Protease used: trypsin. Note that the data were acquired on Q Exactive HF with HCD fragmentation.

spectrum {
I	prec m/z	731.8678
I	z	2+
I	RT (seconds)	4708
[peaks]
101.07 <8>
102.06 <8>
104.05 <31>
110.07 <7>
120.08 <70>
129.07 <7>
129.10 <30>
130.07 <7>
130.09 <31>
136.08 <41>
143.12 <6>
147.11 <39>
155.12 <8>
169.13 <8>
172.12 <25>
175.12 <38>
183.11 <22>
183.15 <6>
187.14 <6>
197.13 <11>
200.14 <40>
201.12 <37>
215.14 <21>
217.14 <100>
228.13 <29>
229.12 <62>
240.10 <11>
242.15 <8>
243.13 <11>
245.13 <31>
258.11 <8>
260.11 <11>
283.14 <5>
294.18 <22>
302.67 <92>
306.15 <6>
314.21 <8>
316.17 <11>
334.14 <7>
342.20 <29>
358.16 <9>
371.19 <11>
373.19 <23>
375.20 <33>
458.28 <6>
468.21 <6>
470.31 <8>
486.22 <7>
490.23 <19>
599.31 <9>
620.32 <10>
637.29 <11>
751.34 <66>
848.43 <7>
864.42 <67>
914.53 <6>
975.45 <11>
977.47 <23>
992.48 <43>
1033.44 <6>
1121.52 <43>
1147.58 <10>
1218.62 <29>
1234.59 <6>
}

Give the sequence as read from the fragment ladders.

Charge 2+ and m/z 731.8678 put the neutral mass of the precursor at 1461.721 Da.

The y series is read from the C-terminus and starts from water plus a proton (19.018):
y1 175.12: +156.10 = R
y3 375.20: +200.08 = a mass that would fit A + E, or C + P
y4 490.23: +115.03 = D
y5 637.29: +147.06 = F
y6 751.34: +114.05 = N
y7 864.42: +113.08 = L/I
y8 992.48: +128.06 = Q
y9 1121.52: +129.04 = E
Last y -> MH+ (whole peptide): 341.21 = a stretch that the mass alone does not identify

b ions: N-terminus first, starting mass one proton (1.007):
b2 229.12: +228.11 = a mass that would fit D + L/I, or E + V, or M + P
b3 342.20: +113.08 = L/I
b5 599.31: +257.11 = a mass that would fit A + W, or E + Q

The steps fix <gap 228.11>LEQLNFD<gap 200.08>R, where a mass stands for residues that they leave open. Leu and Ile weigh the same, so both are written L.

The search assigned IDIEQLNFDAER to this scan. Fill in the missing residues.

ID weighs 228.111, for the gap of 228.11.
AE weighs 200.080, for the gap of 200.08.
Total: 1461.710 Da calculated, 1461.721 Da from the precursor.

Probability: 0.99
Interpreted peaks: 101.07: imm. Q, 102.06: imm. E, 120.08: imm. F, 175.12: y_1, 201.12: a_2, 229.12: b_2, 314.21: a_3, 334.14: int FDA, 342.20: b_3, 358.16: int DIE, 371.19: int IEQ, 375.20: y_3, 486.22: int DIEQ, 490.23: y_4, 599.31: b_5, 637.29: y_5, 751.34: y_6, 864.42: y_7, 975.45: y_8-NH3, 992.48: y_8, 1121.52: y_9